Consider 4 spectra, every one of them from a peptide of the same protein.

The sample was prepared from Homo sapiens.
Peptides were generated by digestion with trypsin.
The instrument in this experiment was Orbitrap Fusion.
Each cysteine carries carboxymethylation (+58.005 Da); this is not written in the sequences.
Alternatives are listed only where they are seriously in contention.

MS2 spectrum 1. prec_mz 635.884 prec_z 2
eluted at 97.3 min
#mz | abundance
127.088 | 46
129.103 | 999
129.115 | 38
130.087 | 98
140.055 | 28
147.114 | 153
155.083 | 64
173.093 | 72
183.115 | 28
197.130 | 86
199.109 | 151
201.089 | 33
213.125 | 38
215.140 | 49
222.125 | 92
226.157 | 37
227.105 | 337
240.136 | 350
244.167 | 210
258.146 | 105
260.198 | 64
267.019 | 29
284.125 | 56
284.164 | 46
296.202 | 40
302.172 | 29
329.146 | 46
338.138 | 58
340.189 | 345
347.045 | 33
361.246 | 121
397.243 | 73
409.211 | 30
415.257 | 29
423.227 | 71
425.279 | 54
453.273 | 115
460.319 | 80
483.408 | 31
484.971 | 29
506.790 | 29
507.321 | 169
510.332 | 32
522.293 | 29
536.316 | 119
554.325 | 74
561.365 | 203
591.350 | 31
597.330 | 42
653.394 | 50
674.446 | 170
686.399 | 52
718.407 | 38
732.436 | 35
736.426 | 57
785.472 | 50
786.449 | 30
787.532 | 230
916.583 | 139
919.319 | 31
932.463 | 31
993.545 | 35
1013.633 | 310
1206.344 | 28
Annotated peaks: y1 +K = 147.11, y2 +L = 260.20, y3 +T = 361.25, y4 +V = 460.32, y5 +T = 561.37, y6 +I = 674.45, y7 +I = 787.53, y8 +E = 916.58, y9 +P = 1013.63, y9^2+ = 507.32, b2 +KE = 258.15, b5 +PEI = 597.33, y1-18 = 129.10, y1-17 = 130.09, b2-18 = 240.14, b10-17^2+ = 554.33, internal-TVT-18 = 284.16, internal-TVT = 302.17, internal-PEI = 340.19, internal-ITVT = 415.26, internal-PEII = 453.27, internal-PEIITV = 653.39
Call: KEPEIITVTLK (prob. 0.99)

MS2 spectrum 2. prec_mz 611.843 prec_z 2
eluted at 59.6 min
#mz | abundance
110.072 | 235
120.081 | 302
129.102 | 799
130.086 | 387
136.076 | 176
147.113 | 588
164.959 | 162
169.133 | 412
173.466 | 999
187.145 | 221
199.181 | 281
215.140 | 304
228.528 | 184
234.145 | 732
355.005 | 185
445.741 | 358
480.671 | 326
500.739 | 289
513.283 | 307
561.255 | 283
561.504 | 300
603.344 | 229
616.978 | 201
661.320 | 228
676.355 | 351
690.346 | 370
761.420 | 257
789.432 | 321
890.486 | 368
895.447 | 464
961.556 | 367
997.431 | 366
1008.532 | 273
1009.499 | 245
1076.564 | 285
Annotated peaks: y1 +K = 147.11, y2 +S = 234.15, b4 = 513.28, b5 +Y = 676.36, b6 +I = 789.43, b7 +T = 890.49, b7^2+ = 445.74, b9 +VS = 1076.56, y1-18 = 129.10, y1-17 = 130.09, parent-17^2+ = 603.34, immonium Y = 136.08
Call: RDLQYITVSK (prob. 0.99)

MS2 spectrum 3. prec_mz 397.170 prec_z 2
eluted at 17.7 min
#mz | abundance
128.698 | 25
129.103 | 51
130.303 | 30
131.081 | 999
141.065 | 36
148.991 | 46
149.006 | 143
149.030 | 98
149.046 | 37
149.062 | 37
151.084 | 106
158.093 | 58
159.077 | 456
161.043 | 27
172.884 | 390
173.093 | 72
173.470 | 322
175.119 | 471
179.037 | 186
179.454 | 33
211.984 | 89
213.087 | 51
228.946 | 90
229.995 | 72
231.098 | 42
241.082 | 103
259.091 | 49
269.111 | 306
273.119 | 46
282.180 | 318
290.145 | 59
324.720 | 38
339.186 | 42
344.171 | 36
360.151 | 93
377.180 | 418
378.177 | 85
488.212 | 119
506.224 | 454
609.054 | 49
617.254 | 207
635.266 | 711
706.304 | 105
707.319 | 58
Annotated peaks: y1 +R = 175.12, y2 +D = 290.15, y3 +S = 377.18, y4 +E = 506.22, y5 +E = 635.27, y6 +A = 706.30, b2 +SA = 159.08, y1-17 = 158.09, y2-17 = 273.12, y3-17 = 360.15, y4-18 = 488.21, y5-18 = 617.25, b2-18 = 141.07, a2 = 131.08, internal-EE-28 = 231.10, internal-EE-18 = 241.08, internal-EE = 259.09
Call: SAEESDR (prob. 0.99)

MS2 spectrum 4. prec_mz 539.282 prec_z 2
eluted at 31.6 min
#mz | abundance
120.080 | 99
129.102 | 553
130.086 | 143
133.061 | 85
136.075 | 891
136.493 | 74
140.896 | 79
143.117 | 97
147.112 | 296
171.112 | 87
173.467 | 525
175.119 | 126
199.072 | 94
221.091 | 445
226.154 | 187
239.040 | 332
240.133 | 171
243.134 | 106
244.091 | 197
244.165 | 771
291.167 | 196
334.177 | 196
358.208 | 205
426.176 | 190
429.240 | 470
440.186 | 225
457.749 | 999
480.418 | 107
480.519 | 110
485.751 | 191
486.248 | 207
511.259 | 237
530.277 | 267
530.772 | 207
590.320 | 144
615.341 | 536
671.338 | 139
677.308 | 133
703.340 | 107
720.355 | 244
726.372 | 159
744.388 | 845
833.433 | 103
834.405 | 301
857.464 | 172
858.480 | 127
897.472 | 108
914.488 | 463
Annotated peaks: y1 +K = 147.11, y2 +P = 244.17, y3 +N = 358.21, y5 +KE = 615.34, y6 +E = 744.39, y7 +L = 857.46, y7^2+ = 429.24, y8 +G = 914.49, y8^2+ = 457.75, b2 +YG = 221.09, b3 +L = 334.18, b6 +EKE = 720.36, b7 +N = 834.41, y1-18 = 129.10, y1-17 = 130.09, y2-18 = 226.15, y6-18 = 726.37, y8-17 = 897.47, parent-18^2+ = 530.28, parent-17^2+ = 530.77, internal-GL-28 = 143.12, internal-GL = 171.11, internal-LE = 243.13, internal-EN = 244.09, immonium Y = 136.08
Call: YGLEKENPK (prob. 0.99)

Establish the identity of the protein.
Afadin (AFDN, P55196).